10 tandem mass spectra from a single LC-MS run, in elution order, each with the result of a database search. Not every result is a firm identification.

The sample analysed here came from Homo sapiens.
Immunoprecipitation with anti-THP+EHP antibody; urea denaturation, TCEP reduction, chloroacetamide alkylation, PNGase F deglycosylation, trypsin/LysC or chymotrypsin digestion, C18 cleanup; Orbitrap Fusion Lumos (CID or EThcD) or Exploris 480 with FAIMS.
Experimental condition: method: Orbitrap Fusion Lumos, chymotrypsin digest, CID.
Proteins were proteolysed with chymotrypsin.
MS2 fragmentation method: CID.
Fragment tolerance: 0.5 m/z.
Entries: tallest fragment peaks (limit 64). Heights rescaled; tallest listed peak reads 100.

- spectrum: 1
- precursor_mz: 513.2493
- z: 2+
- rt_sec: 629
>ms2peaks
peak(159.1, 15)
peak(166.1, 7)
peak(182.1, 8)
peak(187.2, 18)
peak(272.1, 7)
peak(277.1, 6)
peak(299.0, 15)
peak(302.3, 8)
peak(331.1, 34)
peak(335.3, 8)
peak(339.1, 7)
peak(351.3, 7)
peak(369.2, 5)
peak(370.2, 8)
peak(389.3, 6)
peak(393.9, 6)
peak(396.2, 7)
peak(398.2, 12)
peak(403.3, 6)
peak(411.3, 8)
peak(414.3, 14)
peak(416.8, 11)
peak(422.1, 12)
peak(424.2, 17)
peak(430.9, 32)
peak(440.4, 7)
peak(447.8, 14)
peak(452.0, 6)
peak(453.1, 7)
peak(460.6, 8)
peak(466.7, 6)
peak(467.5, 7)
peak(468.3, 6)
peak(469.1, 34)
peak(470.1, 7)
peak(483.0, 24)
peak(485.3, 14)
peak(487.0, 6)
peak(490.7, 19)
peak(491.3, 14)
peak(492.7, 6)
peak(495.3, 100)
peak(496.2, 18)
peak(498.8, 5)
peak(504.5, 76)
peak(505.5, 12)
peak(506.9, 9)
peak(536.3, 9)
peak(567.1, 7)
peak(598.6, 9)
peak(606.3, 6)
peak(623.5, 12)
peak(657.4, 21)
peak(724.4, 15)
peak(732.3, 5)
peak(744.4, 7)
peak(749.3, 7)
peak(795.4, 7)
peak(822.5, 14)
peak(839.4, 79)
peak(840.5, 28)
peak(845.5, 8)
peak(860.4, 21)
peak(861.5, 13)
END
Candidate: SVDTSKNQF
Posterior probability: 99%
Alternative assignments: none
Intensity explained: 37%
Observed mass: 1024.484 Da
Stretches of unproven order: S1-V2, K6-N7
Matched peaks: 159.1 a2 | 166.1 y1 | 187.2 b2 | 277.1 y2-NH3 | 302.3 b3 | 403.3 b4 | 430.9 b8 2+ | 504.5 precursor-H2O 2+ | 536.3 y4 | 606.3 y5-NH3 | 623.5 y5 | 724.4 y6 | 732.3 b7 | 839.4 y7 | 840.5 y7 M+1 | 860.4 b8 | 861.5 b8 M+1

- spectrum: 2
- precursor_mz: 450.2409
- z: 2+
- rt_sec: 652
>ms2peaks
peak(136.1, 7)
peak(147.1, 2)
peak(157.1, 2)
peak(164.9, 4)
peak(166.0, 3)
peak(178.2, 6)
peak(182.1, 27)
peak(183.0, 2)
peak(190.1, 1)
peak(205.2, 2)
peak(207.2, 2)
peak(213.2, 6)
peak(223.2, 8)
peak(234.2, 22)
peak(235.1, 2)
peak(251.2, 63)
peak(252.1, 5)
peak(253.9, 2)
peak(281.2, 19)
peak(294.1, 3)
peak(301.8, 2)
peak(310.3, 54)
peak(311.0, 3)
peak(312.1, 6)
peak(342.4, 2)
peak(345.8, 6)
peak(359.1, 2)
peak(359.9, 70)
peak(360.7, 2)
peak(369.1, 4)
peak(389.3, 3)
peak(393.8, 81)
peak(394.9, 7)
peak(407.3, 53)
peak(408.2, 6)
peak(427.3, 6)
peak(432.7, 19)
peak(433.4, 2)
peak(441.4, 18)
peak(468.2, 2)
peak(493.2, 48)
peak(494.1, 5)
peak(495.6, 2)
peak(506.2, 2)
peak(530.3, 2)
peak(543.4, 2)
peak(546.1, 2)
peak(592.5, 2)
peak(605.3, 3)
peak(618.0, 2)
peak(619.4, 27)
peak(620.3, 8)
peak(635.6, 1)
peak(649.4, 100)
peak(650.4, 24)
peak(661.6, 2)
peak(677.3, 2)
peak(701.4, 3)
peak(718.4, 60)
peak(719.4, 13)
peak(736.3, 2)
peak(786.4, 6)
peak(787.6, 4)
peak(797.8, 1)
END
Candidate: LHRPDVY
Posterior probability: 99%
Alternative assignments: none
Intensity explained: 85%
Observed mass: 898.467 Da
Stretches of unproven order: P4-D5
Matched peaks: 136.1 imm(Y) | 182.1 y1 | 223.2 a2 | 234.2 b2-NH3 | 251.2 b2 | 281.2 y2 | 310.3 b5 2+ | 359.9 b6 2+ | 389.3 b3-H2O | 393.8 y6 2+ | 407.3 b3 | 408.2 b3 M+1 | 441.4 precursor-H2O 2+ | 493.2 y4 | 494.1 y4 M+1 | 619.4 b5 | 620.3 b5 M+1 | 649.4 y5 | 650.4 y5 M+1 | 701.4 b6-NH3 | 718.4 b6 | 719.4 b6 M+1 | 786.4 y6 | 787.6 y6 M+1

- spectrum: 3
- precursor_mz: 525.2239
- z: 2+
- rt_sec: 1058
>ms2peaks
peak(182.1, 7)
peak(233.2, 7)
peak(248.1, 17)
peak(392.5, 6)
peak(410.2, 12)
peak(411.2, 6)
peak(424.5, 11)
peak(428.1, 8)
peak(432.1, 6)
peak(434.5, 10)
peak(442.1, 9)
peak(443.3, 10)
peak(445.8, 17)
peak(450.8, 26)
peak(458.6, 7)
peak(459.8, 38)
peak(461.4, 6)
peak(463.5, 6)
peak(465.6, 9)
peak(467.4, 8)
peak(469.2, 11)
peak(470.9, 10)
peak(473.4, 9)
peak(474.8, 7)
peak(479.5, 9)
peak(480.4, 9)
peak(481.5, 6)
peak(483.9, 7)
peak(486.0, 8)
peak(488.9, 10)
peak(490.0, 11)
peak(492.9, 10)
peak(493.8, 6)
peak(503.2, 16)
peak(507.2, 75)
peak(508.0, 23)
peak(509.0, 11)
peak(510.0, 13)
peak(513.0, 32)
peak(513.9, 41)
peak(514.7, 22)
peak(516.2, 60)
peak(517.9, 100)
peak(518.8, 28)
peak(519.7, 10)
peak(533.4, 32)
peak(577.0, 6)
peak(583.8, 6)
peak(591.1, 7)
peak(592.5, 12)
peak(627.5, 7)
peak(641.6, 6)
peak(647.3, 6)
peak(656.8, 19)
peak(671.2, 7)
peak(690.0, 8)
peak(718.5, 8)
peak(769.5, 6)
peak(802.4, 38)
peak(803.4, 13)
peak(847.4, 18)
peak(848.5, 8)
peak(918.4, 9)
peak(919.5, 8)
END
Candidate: SC(cam)SVM(ox)HEAL
Posterior probability: 99%
Alternative assignments: none
Intensity explained: 22%
Observed mass: 1048.433 Da
Stretches of unproven order: S1-C2, S3-M5
Matched peaks: 248.1 b2 | 459.8 b8 2+ | 469.2 y4 | 516.2 precursor-H2O 2+ | 718.5 b6 | 802.4 y7 | 803.4 y7 M+1 | 847.4 b7 | 848.5 b7 M+1 | 918.4 b8

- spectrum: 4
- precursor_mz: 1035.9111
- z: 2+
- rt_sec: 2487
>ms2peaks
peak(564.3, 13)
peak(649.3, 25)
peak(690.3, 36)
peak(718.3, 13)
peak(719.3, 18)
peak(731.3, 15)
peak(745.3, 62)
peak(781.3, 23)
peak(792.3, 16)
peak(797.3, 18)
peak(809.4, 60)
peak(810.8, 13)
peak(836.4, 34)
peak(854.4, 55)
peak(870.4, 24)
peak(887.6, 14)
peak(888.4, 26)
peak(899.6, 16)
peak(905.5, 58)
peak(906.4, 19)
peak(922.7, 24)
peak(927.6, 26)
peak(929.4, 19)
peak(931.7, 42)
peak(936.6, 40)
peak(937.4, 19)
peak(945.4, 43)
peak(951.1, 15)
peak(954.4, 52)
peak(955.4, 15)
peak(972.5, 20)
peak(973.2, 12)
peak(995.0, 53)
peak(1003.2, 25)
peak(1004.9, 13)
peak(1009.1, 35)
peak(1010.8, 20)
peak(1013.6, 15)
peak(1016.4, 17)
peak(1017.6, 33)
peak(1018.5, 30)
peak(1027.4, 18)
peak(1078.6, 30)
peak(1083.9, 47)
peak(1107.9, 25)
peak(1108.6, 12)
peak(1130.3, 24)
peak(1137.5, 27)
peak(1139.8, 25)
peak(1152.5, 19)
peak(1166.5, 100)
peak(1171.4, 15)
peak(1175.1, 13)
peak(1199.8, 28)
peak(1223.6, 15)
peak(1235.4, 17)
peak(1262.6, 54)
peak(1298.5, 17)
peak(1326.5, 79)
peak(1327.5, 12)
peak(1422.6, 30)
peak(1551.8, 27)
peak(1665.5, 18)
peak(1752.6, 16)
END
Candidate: RN(deam)ETFC(cam)PMEC(cam)PQNSHY
Posterior probability: 90%
Alternative assignments: none
Intensity explained: 36%
Observed mass: 2069.808 Da
Stretches of unproven order: R1-F5, P7-E9, P11-S14
Matched peaks: 649.3 b5 | 745.3 y6 | 781.3 a6 | 792.3 b6-NH3 | 809.4 b6 | 888.4 y7-NH3 or b7-H2O | 905.5 y7 | 945.4 b15 2+ | 1016.4 y8-H2O | 1166.5 b9 | 1262.6 y10 | 1298.5 a10 | 1326.5 b10 | 1327.5 b10 M+1 | 1422.6 y11 | 1752.6 b14

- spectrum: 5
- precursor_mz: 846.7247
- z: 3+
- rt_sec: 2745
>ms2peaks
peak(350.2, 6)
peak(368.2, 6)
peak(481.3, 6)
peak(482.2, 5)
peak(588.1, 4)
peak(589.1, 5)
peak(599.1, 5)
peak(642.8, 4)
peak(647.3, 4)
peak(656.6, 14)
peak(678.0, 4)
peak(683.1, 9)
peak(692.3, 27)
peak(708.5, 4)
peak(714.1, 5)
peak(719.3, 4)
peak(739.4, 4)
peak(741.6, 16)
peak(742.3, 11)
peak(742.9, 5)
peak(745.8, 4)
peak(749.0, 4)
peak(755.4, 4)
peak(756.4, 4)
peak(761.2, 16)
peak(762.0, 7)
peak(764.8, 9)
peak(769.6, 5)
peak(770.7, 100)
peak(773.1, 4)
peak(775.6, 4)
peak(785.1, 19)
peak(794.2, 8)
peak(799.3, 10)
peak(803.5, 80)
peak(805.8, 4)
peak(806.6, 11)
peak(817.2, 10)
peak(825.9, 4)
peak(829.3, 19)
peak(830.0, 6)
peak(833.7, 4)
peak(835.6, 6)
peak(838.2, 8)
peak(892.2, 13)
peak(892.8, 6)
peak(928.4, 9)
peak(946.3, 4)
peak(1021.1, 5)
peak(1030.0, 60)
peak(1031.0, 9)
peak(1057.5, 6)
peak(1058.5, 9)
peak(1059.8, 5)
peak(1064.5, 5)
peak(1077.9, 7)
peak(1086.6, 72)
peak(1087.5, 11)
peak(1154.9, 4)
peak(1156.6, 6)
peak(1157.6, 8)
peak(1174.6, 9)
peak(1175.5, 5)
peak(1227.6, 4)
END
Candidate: AN(deam)C(cam)SVRQQTQHAVEGDC(cam)DIHVL
Posterior probability: 40%
Alternative assignments: ANC(cam)SVRQ(deam)QTQHAVEGDC(cam)DIHVL (confidence 20%); ANC(cam)SVRQQTQ(deam)HAVEGDC(cam)DIHVL (confidence 15%); ANC(cam)SVRQQ(deam)TQHAVEGDC(cam)DIHVL (confidence 10%)
Observed mass: 2537.152 Da
Matched peaks, taking the likeliest candidate: 350.2 y3-H2O | 368.2 y3 | 481.3 y4 | 656.6 b11 2+ | 683.1 y12 2+ or b12-H2O 2+ | 692.3 b12 2+ | 741.6 b13 2+ | 785.1 y20 3+ | 799.3 b7-H2O | 803.5 b21 3+ | 817.2 b7 or y21-H2O 3+ | 892.2 b16 2+ | 928.4 y8 | 1057.5 y9 | 1157.6 b10-NH3 | 1174.6 b10 | 1175.5 b10 M+1 | 1227.6 y11

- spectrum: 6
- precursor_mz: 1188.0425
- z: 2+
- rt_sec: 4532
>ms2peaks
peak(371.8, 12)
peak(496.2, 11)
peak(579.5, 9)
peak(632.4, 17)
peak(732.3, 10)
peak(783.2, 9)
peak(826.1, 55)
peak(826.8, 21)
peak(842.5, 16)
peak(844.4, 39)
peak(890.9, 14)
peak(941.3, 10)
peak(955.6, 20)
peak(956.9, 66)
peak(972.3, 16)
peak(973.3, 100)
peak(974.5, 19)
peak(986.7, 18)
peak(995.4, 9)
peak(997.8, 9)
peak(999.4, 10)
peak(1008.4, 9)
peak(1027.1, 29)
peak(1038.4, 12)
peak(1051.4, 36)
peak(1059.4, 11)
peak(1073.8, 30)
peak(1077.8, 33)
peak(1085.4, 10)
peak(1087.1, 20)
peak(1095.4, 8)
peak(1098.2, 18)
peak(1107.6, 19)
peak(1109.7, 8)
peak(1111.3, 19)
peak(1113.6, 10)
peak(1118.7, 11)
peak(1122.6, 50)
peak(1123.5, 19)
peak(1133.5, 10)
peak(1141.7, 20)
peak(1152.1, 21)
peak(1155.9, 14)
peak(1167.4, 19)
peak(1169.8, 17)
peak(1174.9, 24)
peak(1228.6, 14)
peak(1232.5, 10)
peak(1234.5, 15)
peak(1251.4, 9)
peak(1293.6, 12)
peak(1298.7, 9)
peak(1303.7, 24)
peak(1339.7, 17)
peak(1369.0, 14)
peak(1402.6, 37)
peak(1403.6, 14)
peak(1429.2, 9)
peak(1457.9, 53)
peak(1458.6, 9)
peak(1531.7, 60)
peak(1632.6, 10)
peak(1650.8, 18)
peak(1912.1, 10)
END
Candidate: LDPVAGYKEPAC(cam)DDPDTEQAAL
Posterior probability: 90%
Alternative assignments: none
Intensity explained: 27%
Observed mass: 2374.070 Da
Stretches of unproven order: L1-A5, G6-K8, P10-A11, C12-D16, T17-Q19, A21-L22
Matched peaks: 496.2 b5 | 632.4 y6 | 844.4 y8 or b8 | 955.6 b9-H2O | 1051.4 b19 2+ | 1087.1 b20 2+ | 1113.6 a11 or b21-H2O 2+ | 1122.6 b21 2+ or y21-H2O 2+ | 1141.7 b11 | 1234.5 y11 | 1402.6 y13 | 1403.6 y13 M+1 | 1531.7 y14

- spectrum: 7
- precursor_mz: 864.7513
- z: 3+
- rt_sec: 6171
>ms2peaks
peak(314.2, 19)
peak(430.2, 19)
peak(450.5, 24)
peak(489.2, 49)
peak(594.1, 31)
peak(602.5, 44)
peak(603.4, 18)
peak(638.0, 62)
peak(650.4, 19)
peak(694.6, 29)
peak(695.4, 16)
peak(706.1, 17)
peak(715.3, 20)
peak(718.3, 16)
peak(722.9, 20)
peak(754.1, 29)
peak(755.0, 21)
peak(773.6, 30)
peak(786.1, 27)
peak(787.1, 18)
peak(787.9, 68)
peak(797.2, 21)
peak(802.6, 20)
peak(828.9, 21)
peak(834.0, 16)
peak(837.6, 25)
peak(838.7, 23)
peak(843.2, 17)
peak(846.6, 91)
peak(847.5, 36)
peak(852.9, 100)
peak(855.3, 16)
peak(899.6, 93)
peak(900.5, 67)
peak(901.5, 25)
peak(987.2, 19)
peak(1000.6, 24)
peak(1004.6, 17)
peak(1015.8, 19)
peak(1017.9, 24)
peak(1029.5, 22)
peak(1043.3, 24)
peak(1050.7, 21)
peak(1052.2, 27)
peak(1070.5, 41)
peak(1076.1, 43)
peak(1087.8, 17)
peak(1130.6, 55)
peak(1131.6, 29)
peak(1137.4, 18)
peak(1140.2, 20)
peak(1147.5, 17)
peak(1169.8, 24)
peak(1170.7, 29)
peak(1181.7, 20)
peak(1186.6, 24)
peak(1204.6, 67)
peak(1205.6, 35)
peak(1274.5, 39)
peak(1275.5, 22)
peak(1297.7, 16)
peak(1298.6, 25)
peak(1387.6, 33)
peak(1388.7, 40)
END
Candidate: IVTPSGC(cam)GEQNMIGM(ox)TPTVIAVHY via the M+1 peak
Posterior probability: 99%
Alternative assignments: none
Intensity explained: 39%
Observed mass: 2591.232 Da (M+1 peak)
Stretches of unproven order: I1-T3, P4-C7, G8-Q10, N11-M12, P17-V19, H23-Y24
Matched peaks: 314.2 b3 | 450.5 y8 2+ | 489.2 y4 | 602.5 y5 | 603.4 y5 M+1 | 638.0 b12 2+ | 650.4 y12-H2O 2+ | 694.6 b13 2+ | 715.3 b7 | 722.9 b14 2+ | 899.6 y8 | 900.5 y8 M+1 | 1000.6 y9 | 1029.5 b10 | 1052.2 b20 2+ | 1087.8 b21 2+ | 1137.4 b22 2+ | 1147.5 y10 | 1186.6 y11-H2O | 1204.6 y11 | 1274.5 b12 | 1275.5 b12 M+1 | 1387.6 b13

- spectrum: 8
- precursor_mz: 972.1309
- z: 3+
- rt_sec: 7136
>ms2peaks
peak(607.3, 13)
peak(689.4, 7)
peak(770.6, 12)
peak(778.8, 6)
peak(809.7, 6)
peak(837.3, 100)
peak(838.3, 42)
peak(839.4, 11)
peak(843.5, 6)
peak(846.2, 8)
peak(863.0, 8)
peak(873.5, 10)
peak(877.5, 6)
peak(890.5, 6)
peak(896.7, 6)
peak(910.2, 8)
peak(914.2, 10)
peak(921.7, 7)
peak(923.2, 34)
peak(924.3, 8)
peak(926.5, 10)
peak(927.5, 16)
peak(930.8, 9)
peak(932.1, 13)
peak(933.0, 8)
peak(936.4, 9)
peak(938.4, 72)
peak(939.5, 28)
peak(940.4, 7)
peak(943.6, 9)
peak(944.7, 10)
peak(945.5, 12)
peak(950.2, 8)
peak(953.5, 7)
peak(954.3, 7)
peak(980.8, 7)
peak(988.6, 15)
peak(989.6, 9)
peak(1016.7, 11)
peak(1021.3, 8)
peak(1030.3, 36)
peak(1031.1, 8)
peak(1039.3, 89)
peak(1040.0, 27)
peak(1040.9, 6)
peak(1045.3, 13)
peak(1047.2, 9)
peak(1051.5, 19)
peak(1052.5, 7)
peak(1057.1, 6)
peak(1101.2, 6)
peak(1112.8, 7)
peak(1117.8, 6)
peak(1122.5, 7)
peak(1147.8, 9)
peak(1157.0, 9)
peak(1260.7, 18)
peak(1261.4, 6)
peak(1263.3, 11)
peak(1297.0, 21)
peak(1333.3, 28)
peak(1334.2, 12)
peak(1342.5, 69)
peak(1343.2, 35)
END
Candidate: TAVVPLVYGGETKM(ox)VETALTPDAC(cam)YPD via the M+1 peak
Posterior probability: 90%
Alternative assignments: none
Intensity explained: 58%
Observed mass: 2913.371 Da (M+1 peak)
Stretches of unproven order: T1-V7, G9-E16, P21-C24, P26-D27
Matched peaks: 607.3 y5-H2O | 837.3 y7 | 838.3 y7 M+1 | 843.5 b8 | 846.2 b16 2+ | 896.7 b17 2+ | 923.2 b18-H2O 2+ | 932.1 b18 2+ | 938.4 y8 | 939.5 y8 M+1 | 988.6 b19 2+ | 1030.3 b20-H2O 2+ | 1039.3 b20 2+ | 1051.5 y9 | 1052.5 y9 M+1 | 1117.8 y20 2+ | 1122.5 y10 | 1260.7 b24 2+ | 1333.3 b25-H2O 2+ | 1342.5 b25 2+

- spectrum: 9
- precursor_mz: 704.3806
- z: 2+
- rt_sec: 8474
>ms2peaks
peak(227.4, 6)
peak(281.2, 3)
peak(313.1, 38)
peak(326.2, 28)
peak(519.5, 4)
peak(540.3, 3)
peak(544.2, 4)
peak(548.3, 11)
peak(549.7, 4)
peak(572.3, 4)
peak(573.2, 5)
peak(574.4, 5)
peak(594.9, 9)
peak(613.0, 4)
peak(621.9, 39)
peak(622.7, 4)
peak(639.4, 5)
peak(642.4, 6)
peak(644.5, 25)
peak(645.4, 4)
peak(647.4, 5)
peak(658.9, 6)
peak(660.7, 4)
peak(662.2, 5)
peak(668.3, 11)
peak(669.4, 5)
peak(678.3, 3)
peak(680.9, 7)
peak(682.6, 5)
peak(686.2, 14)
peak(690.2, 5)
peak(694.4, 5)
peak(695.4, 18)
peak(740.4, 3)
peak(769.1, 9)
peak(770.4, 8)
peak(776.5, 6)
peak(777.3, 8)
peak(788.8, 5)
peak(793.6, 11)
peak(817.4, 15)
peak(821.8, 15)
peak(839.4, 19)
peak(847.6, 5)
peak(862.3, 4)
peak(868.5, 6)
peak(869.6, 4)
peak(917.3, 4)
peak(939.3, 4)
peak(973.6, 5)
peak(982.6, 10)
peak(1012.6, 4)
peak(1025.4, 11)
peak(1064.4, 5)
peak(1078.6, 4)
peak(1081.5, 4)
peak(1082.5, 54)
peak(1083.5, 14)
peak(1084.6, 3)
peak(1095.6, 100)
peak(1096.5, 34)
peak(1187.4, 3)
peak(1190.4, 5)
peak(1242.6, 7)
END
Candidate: IIVPTDTQNIFF
Posterior probability: 99%
Alternative assignments: none
Intensity explained: 50%
Observed mass: 1406.747 Da
Stretches of unproven order: I1-V3, P4-D6
Matched peaks: 313.1 y2 | 326.2 b3 | 540.3 y4 | 639.4 b6 | 668.3 y5 | 669.4 y5 M+1 | 695.4 precursor-H2O 2+ | 740.4 b7 | 868.5 b8 | 982.6 b9 | 1064.4 y9-H2O | 1078.6 b10-NH3 | 1082.5 y9 | 1083.5 y9 M+1 | 1095.6 b10 | 1096.5 b10 M+1 | 1242.6 b11

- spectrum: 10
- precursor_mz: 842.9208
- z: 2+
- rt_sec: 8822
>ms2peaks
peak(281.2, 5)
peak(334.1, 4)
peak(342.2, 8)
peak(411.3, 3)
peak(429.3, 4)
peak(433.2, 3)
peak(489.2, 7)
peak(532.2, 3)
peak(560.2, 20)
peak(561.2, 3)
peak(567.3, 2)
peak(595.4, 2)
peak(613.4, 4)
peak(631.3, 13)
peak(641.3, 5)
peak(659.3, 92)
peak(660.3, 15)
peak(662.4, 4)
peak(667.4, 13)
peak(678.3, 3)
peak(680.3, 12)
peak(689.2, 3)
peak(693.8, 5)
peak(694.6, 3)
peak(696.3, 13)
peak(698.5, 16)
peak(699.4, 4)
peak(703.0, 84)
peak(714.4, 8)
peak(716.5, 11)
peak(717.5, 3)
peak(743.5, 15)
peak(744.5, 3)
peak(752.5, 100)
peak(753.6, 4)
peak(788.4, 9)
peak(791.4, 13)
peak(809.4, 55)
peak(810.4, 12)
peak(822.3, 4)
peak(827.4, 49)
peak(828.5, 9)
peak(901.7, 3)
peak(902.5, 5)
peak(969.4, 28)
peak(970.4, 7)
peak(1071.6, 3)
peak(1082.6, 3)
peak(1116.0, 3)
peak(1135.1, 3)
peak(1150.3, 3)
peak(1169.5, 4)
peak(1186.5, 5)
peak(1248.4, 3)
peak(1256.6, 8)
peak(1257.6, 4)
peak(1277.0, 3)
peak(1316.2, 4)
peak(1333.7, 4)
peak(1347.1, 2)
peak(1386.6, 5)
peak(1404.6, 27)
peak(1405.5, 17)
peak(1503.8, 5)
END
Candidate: no confident match
Observed mass: 1683.827 Da